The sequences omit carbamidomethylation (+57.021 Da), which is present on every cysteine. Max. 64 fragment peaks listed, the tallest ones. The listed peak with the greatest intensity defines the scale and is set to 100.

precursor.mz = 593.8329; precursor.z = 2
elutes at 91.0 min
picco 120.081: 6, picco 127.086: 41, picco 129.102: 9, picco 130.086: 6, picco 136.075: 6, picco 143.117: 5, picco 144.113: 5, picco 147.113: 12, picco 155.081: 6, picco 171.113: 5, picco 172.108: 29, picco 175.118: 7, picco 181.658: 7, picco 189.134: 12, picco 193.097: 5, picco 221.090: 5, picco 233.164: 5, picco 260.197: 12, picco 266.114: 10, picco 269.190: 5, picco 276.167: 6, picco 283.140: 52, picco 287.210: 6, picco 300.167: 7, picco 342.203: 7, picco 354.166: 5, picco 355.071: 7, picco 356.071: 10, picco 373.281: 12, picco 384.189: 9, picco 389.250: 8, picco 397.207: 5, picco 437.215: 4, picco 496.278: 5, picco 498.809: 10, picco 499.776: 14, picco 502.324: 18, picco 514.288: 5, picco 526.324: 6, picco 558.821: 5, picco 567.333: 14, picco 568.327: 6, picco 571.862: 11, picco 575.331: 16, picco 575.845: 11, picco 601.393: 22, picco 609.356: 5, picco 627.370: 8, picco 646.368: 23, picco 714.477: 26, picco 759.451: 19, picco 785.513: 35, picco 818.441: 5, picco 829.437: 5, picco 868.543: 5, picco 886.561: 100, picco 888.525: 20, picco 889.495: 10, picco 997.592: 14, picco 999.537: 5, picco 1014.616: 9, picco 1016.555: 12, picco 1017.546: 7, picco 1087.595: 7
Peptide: VAQELAWLTR
Probability correct: 0.99
Elemental formula: C54H87N15O15
Error: +0.5 ppm
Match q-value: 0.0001
Taxon: Mycobacterium tuberculosis
Ion assignments:
175.118: y1+
276.167: y2+
389.250: y3+
575.331: y4+
646.368: y5+
759.451: y6+
1016.555: y8+
1087.595: y9+
171.113: b2+
999.537: y8-NH3+
499.776: y8-H2O++
143.117: a2+

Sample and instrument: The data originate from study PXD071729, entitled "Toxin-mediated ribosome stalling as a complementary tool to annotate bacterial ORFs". Taxonomy: Mycobacterium tuberculosis H37Rv. Proteins were digested with trypsin. The instrument in this experiment was Orbitrap Eclipse.